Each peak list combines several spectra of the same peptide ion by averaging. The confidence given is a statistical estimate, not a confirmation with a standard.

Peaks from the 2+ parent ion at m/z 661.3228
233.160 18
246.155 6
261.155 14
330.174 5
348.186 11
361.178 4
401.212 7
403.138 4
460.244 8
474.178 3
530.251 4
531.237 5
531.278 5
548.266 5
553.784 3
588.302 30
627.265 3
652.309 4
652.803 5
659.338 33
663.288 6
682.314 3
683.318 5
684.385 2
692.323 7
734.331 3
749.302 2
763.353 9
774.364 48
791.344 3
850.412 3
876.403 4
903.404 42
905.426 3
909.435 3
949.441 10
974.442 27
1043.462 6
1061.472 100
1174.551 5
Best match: FISAEDAGAVDAR
Confidence: firm
Modifications: none
Intensity explained: 89%
Backbone bonds with an ion: 11 of 12
Order not shown by the fragments: A12-R13
Identified fragments:
mz,ion
1061.472,y11
774.364,y8
903.404,y9
659.338,y7
588.302,y6
974.442,y10
233.160,a2
261.155,b2
348.186,b3
763.353,a8
460.244,y4
401.212,b4-H2O
663.288,b6
246.155,y2
1043.462,y11-H2O
652.803,parent-NH3(2+)
531.278,y5
1174.551,y12
531.237,y11(2+)
330.174,y7(2+)
548.266,b5
403.138,int SAED
530.251,b5-H2O
652.309,parent-H2O(2+)
361.178,y3
734.331,b7
791.344,b8

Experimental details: Sample: Zea mays. Fragment ions were generated by CID.